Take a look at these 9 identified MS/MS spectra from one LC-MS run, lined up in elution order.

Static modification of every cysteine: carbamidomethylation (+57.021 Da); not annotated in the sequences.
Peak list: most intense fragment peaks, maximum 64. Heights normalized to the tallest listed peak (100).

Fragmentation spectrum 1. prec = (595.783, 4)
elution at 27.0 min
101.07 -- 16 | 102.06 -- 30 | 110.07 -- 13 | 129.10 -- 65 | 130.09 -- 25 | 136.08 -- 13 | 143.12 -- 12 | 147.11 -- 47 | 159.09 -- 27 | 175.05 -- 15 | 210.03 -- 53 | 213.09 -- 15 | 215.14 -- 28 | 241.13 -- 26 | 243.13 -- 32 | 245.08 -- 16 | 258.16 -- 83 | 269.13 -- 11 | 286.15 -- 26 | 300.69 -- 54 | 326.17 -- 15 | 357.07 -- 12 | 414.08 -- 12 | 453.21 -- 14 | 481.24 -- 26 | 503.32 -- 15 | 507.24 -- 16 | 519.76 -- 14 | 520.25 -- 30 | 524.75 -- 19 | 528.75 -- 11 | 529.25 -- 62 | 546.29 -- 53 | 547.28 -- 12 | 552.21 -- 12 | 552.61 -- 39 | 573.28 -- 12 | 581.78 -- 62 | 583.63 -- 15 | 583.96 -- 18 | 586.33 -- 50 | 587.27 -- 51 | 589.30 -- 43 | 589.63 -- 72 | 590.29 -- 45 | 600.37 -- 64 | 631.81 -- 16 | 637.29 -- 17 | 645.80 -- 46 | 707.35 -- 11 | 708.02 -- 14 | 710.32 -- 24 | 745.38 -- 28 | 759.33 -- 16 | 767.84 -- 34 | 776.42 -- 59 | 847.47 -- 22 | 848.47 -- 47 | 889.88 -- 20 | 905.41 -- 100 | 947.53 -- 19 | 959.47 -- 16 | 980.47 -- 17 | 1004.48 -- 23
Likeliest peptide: ERMRPYQSNQEDEDPDIKK picked at isotope +2
Confidence in the match: 0.99
Could also be: none
Fragment assignments: imm(Q) 101.07, a1 102.06, y1-H2O 129.10, y1-NH3 130.09, imm(Y) 136.08, y1 147.11, a2 258.16, b2-NH3 269.13, b2 286.15, y5^2 300.69, PDI internal 326.17, b7^2 481.24, y4 503.32, b8^2 524.75, b9^2 581.78, y5 600.37, b10-NH3^2 637.29, b10^2 645.80, b11^2 710.32, b12-NH3^2 759.33, b12^2 767.84, b14^2 889.88, y8 959.47

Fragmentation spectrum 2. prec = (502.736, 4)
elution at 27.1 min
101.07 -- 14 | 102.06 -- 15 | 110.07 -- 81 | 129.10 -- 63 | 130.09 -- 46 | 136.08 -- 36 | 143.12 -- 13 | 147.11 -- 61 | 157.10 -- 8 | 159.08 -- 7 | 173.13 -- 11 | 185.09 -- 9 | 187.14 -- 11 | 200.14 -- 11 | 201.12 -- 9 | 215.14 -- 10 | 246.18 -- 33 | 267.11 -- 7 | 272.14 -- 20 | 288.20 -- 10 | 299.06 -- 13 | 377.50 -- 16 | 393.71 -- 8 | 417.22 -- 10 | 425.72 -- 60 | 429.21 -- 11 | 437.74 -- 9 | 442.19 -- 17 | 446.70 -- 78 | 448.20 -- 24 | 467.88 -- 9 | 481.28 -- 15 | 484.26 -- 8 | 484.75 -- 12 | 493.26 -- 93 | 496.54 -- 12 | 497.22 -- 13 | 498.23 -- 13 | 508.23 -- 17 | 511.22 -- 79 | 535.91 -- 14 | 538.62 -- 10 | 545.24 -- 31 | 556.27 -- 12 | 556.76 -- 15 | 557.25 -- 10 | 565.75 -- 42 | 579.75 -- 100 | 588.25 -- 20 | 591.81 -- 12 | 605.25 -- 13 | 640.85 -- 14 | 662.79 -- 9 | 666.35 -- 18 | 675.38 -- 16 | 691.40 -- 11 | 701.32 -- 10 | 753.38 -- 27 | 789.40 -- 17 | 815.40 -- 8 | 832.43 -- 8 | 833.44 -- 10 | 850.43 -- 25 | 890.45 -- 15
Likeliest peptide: RN(deam)GRYEDEHPSYQEVK
Confidence in the match: 0.98
Could also be: none
Fragment assignments: imm(Q) 101.07, imm(E) 102.06, imm(H) 110.07, y1-H2O 129.10, y1-NH3 130.09, imm(Y) 136.08, y1 147.11, PS-CO internal 157.10, PS internal 185.09, y2 246.18, EH internal 267.11, b2 272.14, y7^2 425.72, b7^2 446.70, b11^3 448.20, precursor-H2O^4 498.23, b8^2 511.22, b13^3 545.24, b9^2 579.75, b14^3 588.25, PSYQE internal 605.25, b11-H2O^2 662.79, y5 666.35, y6 753.38, y7 850.43

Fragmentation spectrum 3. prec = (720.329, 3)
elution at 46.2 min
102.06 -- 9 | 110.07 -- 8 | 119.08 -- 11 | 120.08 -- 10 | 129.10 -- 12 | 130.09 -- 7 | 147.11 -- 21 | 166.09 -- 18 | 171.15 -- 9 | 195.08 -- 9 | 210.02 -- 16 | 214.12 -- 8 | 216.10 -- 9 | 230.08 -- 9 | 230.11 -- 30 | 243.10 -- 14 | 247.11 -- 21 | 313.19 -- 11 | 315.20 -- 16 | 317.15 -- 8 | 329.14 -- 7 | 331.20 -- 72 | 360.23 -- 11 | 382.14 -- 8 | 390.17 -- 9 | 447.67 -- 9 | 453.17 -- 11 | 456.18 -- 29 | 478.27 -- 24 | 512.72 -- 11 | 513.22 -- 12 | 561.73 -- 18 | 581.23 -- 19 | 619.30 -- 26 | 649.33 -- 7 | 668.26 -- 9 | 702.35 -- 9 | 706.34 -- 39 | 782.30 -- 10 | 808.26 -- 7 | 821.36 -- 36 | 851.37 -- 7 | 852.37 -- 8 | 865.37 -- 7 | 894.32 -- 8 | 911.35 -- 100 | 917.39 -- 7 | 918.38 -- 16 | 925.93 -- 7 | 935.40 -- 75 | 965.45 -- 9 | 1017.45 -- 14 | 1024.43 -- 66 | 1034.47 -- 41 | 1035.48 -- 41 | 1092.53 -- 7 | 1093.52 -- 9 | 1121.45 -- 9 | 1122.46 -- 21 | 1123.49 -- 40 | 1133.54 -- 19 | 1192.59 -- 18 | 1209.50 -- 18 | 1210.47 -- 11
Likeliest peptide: DEHAQSNEIVVNDSGSDNVK picked at isotope +2
Confidence in the match: 0.99
Could also be: none
Fragment assignments: imm(E) 102.06, imm(H) 110.07, y1-H2O 129.10, y1-NH3 130.09, y1 147.11, VN internal 214.12, QS internal 216.10, ND internal 230.08, VVN internal 313.19, VND internal 329.14, y3 360.23, b3 382.14, b8-NH3^2 447.67, b4 453.17, b8^2 456.18, b9^2 512.72, b9^2 isotope 513.22, b5 581.23, y6 619.30, b6 668.26, y7 706.34, b7 782.30, y8 821.36, b8-NH3 894.32, b8 911.35, y9-H2O 917.39, y9-NH3 918.38, y9 935.40, y10-NH3 1017.45, b9 1024.43, y10 1034.47, y10 isotope 1035.48, b10 1123.49, y11 1133.54

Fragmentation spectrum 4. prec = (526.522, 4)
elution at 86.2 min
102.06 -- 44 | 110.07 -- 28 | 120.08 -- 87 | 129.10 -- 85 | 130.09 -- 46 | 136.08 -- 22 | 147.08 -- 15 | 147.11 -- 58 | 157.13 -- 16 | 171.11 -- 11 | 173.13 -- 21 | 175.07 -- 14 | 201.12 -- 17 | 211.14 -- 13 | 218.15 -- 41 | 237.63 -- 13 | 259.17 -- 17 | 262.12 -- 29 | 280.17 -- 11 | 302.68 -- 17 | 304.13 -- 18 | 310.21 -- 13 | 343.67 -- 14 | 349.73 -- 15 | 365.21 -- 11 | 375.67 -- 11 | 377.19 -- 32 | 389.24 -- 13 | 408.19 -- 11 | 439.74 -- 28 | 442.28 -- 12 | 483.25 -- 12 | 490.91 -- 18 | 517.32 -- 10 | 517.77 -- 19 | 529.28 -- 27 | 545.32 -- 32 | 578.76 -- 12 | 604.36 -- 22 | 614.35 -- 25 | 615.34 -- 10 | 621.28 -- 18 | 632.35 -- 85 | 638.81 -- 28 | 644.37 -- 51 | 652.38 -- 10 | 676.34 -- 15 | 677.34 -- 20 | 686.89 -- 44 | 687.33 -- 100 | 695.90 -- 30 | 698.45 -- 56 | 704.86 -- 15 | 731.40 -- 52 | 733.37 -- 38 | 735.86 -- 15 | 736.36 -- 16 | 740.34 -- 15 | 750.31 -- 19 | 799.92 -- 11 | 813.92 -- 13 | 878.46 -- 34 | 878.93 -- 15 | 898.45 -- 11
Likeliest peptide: AIRGFSPPHRICSFEEAK picked at isotope +1
Confidence in the match: 0.90
Could also be: none
Fragment assignments: imm(E) 102.06, imm(H) 110.07, imm(F) 120.08, y1-H2O 129.10, y1-NH3 130.09, y1 147.11, a2 157.13, y2-NH3 201.12, y2 218.15, b7^2 365.21, y12^3 490.91, a5 517.32, b5 545.32, a6 604.36, b6 632.35, y10^2 638.81, y11^2 687.33, y12^2 735.86, y12^2 isotope 736.36, b14^2 813.92

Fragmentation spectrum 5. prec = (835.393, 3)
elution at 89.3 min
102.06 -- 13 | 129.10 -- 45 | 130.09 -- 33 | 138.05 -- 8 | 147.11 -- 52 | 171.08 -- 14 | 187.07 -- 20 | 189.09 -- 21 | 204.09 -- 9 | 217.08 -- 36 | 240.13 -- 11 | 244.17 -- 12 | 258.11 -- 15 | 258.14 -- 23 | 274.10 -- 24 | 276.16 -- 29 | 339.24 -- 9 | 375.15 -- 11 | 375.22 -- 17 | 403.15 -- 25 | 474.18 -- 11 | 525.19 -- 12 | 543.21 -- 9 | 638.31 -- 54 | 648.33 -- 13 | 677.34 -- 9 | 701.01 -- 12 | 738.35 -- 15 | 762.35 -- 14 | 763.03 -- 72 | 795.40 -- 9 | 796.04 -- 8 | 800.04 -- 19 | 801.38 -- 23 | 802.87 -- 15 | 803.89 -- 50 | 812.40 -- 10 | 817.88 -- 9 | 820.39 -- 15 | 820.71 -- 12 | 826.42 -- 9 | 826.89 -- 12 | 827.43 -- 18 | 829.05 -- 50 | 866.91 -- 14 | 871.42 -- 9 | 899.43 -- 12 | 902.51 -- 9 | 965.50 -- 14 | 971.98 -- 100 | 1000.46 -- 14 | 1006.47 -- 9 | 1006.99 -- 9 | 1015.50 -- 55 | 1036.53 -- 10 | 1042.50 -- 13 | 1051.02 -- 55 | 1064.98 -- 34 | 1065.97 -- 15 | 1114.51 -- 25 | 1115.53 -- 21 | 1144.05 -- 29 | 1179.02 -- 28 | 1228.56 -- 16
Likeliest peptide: TDGEASPLKEAEIREDEEEVEK picked at isotope +1
Confidence in the match: 0.99
Could also be: none
Fragment assignments: imm(E) 102.06, y1-H2O 129.10, y1-NH3 130.09, y1 147.11, GE internal 187.07, a2 189.09, b2 217.08, GEA internal 258.11, y2-H2O 258.14, b3 274.10, y2 276.16, PLK internal 339.24, a4 375.15, y3 375.22, b4 403.15, b5 474.18, b6-H2O 543.21, y10^2 638.31, y12^2 738.35, y6 762.35, y20^3 763.03, y21^3 801.38, y13^2 802.87, precursor-H2O^3 829.05, y14^2 866.91, b16^2 871.42, y16^2 971.98, b18^2 1000.46, y17-NH3^2 1006.99, y17^2 1015.50, y18-NH3^2 1042.50, y18^2 1051.02, b19^2 1064.98, b20^2 1114.51, y19^2 1115.53, y20^2 1144.05, b21^2 1179.02, b12 1228.56

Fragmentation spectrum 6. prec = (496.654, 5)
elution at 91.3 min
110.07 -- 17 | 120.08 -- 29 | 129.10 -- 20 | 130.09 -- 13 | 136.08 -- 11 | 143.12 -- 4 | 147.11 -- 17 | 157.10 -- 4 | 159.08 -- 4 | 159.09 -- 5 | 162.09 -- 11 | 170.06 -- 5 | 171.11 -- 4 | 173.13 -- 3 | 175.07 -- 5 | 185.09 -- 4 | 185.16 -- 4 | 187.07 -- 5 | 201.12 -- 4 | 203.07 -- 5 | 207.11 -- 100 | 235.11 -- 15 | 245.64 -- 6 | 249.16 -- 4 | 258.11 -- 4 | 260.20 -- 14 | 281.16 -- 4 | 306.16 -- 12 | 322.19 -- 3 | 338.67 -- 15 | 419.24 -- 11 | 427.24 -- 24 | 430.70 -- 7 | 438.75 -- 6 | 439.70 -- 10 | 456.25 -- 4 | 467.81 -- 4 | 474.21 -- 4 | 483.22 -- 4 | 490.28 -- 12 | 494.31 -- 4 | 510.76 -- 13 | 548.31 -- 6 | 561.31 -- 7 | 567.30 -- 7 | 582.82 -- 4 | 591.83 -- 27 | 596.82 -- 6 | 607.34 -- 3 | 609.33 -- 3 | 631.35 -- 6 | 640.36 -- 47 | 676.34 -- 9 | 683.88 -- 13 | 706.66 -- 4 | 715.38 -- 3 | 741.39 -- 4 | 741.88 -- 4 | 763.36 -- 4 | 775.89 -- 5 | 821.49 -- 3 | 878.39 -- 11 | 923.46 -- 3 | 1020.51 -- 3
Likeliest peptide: SFPAHLAADSDSPSTQLRAHELK picked at isotope +1
Confidence in the match: 0.90
Could also be: none
Fragment assignments: imm(H) 110.07, imm(F) 120.08, y1-H2O 129.10, y1-NH3 130.09, y1 147.11, SP-CO internal 157.10, AD-CO internal 159.08, DS-CO internal 175.07, SP internal 185.09, AD internal 187.07, DS internal 203.07, a2 207.11, b2 235.11, AAD internal 258.11, y2 260.20, PAH internal 306.16, AHL internal 322.19, PAHL internal 419.24, y11^3 427.24, y12^3 456.25, PAHLA internal 490.28, y9^2 548.31, PAHLAA internal 561.31, y10-H2O^2 582.82, y10^2 591.83, y11^2 640.36, y12^2 683.88, y13^2 741.39, y13^2 isotope 741.88, y14-H2O^2 775.89

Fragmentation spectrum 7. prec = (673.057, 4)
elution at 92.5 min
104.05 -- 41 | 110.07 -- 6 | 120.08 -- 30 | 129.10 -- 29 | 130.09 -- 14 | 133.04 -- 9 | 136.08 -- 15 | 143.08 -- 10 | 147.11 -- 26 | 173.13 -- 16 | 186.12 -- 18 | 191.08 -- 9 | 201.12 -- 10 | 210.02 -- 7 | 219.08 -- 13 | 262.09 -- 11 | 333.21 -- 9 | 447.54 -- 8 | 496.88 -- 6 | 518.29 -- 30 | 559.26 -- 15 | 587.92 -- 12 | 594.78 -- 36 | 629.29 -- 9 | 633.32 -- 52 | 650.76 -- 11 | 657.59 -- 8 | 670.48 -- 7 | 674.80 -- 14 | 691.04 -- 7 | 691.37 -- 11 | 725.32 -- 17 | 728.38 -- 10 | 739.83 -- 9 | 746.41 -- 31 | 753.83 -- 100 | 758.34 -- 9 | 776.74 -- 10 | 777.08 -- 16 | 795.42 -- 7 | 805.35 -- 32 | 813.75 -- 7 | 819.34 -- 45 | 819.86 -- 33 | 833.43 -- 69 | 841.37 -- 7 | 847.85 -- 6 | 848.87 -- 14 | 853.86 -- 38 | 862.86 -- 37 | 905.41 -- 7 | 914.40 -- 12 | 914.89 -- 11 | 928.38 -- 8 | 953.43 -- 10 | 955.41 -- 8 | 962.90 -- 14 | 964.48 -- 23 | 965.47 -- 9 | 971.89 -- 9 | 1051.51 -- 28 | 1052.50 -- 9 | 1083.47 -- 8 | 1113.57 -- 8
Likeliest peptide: GRSGGSEGRCLACTGMSMSLDGQSVK picked at isotope +1
Confidence in the match: 0.99
Could also be: none
Fragment assignments: imm(M) 104.05, y1-H2O 129.10, y1-NH3 130.09, imm(C(cam)) 133.04, y1 147.11, SL-CO internal 173.13, MS-CO internal 191.08, SL internal 201.12, MS internal 219.08, CT internal 262.09, y3 333.21, y5 518.29, b11^2 559.26, b12^2 594.78, y6 633.32, b13^2 674.80, b14^2 725.32, y7 746.41, b15^2 753.83, b16^2 819.34, y8 833.43, b17-H2O^2 853.86, b17^2 862.86, y17-NH3^2 914.40, b18^2 928.38, b19-H2O^2 962.90, y9 964.48, y10 1051.51

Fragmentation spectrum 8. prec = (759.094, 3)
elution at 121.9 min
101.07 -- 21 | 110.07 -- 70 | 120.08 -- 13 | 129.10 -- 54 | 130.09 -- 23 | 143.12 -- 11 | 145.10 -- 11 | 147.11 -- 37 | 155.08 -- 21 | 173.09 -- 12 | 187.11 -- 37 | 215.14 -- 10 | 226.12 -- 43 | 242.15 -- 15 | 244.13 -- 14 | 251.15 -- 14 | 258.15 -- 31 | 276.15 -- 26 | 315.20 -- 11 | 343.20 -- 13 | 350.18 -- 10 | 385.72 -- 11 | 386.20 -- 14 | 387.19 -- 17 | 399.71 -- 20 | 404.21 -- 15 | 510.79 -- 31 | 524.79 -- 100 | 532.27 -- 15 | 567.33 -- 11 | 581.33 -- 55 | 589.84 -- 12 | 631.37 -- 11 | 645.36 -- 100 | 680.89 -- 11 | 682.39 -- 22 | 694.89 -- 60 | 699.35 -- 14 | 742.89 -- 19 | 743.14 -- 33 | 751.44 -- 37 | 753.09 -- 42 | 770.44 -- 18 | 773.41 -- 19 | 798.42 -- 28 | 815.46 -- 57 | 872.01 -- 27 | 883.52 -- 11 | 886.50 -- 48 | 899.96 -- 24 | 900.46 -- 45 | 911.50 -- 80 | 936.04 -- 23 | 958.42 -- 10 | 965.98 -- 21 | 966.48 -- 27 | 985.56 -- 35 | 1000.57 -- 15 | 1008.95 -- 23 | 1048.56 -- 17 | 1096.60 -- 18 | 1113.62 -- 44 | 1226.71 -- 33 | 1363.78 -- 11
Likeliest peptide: SQRAQQVLHLQVLQLQQEK picked at isotope +1
Confidence in the match: 0.99
Could also be: none
Fragment assignments: imm(Q) 101.07, imm(H) 110.07, y1-H2O 129.10, y1-NH3 130.09, y1 147.11, LQ internal 242.15, LH internal 251.15, y2-H2O 258.15, y2 276.15, b6^2 350.18, y3-H2O 386.20, y3-NH3 387.19, b7^2 399.71, y3 404.21, b9^2 524.79, y4 532.27, b10^2 581.33, y5 645.36, y11^2 682.39, b12^2 694.89, b6 699.35, b13^2 751.44, precursor-NH3^3 753.09, y6 773.41, b7 798.42, b14^2 815.46, b15^2 872.01, a8 883.52, y7 886.50, b8 911.50, b16^2 936.04, y8 985.56, b9 1048.56, y9-NH3 1096.60, y9 1113.62, y10 1226.71, y11 1363.78

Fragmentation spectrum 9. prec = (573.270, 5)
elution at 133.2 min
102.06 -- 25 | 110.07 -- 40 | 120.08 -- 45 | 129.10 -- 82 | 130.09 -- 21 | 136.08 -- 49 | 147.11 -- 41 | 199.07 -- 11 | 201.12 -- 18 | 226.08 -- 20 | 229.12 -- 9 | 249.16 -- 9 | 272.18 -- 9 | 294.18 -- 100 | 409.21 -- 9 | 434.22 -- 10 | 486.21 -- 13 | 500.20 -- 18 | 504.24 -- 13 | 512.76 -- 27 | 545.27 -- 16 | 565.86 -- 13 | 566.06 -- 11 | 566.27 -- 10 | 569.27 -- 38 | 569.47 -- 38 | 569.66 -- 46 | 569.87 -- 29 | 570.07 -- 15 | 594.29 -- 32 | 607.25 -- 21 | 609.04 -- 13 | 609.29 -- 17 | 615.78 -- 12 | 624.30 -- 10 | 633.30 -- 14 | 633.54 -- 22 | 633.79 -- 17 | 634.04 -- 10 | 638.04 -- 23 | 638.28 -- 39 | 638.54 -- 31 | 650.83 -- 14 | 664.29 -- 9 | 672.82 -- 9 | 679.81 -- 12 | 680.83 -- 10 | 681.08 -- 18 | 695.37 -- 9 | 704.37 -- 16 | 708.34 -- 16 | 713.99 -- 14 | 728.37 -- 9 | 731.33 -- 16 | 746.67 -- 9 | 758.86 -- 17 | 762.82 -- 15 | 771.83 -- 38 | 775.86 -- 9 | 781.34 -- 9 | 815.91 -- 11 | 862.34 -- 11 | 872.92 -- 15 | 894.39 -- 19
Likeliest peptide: ENSPHWEHVDLTDIYKERSDDFK picked at isotope +2
Confidence in the match: 0.90
Could also be: none
Fragment assignments: a1 102.06, imm(H) 110.07, imm(F) 120.08, y1-H2O 129.10, y1-NH3 130.09, imm(Y) 136.08, y1 147.11, DL-CO internal 201.12, b2-H2O 226.08, DL internal 229.12, y2 294.18, y3 409.21, y10^3 434.22, b8-H2O^2 500.20, y8-NH3^2 504.24, y8^2 512.76, precursor-H2O^5 569.27, precursor-NH3^5 569.47, precursor-NH3^5 isotope 569.66, precursor-NH3^5 2nd isotope 569.87, precursor-NH3^5 3rd isotope 570.07, y9^2 594.29, b10-H2O^2 607.25, y10^2 650.83, b11-NH3^2 664.29, y11^2 708.34, y12^2 758.86, b13-H2O^2 771.83, b7-H2O 862.34, y14^2 872.92

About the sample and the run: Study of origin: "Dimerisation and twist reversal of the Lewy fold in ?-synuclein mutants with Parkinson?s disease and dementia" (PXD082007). Biological source: Homo sapiens. Recorded for this sample: material: brain; extract: sarkosyl-insoluble fraction; clinical group: Parkinson's disease; method: label-free LC-MS/MS, Q Exactive Plus. The peptides result from digestion with trypsin. Fragmentation by HCD.